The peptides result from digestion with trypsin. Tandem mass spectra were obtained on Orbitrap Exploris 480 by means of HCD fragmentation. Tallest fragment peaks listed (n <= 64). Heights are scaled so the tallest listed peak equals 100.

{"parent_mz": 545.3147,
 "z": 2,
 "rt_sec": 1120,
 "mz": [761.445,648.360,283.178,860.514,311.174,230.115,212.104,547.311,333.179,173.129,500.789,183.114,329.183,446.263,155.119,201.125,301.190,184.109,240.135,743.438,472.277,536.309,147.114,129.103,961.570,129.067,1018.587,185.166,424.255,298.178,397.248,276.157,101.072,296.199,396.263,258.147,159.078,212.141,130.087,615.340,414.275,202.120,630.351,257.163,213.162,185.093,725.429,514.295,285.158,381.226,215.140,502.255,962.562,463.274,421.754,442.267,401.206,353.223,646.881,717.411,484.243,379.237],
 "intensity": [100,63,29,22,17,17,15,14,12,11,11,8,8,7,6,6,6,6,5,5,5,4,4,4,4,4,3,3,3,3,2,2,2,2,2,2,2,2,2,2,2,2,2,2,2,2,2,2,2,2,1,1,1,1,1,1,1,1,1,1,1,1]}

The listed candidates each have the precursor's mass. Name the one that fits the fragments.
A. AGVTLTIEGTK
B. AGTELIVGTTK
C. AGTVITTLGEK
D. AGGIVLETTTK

Option C: AGTVITTLGEK.

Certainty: 99%
Fragment annotation:
147.114 y1
276.157 y2
333.179 y3
446.263 y4
547.311 y5
648.360 y6
761.445 y7
381.226 y7^2
860.514 y8
961.570 y9
1018.587 y10
129.067 b2
230.115 b3
329.183 b4
442.267 b5
129.103 y1-H2O
130.087 y1-NH3
258.147 y2-H2O
630.351 y6-H2O
743.438 y7-H2O
421.754 y8-H2O^2
472.277 y9-H2O^2
500.789 y10-H2O^2
212.104 b3-H2O
311.174 b4-H2O
424.255 b5-H2O
101.072 a2
202.120 a3
301.190 a4
414.275 a5
536.309 p-H2O^2
159.078 int GT
173.129 int TV-CO
183.114 int TV-H2O
185.166 int VI-CO
201.125 int TV
213.162 int VI
215.140 int IT
401.206 int TLGE